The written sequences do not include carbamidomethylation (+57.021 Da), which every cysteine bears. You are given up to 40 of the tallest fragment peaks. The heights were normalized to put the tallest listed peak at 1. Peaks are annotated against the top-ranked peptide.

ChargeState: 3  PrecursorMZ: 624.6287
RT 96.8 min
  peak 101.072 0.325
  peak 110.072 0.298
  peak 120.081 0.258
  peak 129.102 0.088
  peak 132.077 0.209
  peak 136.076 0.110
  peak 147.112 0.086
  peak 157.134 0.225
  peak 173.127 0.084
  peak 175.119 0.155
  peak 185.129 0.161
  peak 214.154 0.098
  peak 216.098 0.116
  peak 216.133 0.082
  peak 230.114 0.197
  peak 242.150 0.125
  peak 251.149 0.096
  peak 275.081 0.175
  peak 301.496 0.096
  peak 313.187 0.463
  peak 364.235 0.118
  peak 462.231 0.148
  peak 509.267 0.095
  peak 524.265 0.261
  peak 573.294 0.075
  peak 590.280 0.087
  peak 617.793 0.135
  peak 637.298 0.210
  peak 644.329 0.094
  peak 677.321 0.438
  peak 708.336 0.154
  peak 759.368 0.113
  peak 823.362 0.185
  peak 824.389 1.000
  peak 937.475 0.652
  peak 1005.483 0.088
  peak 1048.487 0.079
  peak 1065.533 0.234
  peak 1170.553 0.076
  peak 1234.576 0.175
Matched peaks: Imm-H at 110.072; y1 at 175.119; b2 at 275.081; int(ILH) at 364.235; int(CILH) at 524.265; y12++ at 617.793; y5 at 637.298; y13-H2O++ at 677.321; y6 at 708.336; y7-CH4SO at 759.368; y7 at 823.362; y12 at 1234.576
Assignment: NCILHPGGSLDASDM[Oxidation]LR
Estimated probability: 90%
Molecular formula: C76H126N24O27S2; Calculated monoisotopic mass: 1870.8666 Da; Error: -1.2 ppm; Matched intensity: 31%; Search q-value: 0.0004; Organism: Gallus gallus; Observed mass: 1870.864 Da; Residues whose order the peaks leave open: N1-C2, I3-H5, P6-L10, S13-L16
Another precursor seems to contribute: ALQIFSQGTER, 2+, precursor 625.33. Ions: b2 at 185.129; b3 at 313.187; y4 at 462.231; y7 at 824.389; y8 at 937.475; y9 at 1065.533

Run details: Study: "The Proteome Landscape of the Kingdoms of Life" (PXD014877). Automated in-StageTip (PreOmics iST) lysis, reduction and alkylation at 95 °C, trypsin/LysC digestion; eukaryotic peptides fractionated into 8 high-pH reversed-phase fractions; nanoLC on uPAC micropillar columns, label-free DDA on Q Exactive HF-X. Conditions of this sample: organism: Gallus gallus; fraction: high-pH fraction 7. Cleaved with trypsin. The method of fragmentation was HCD.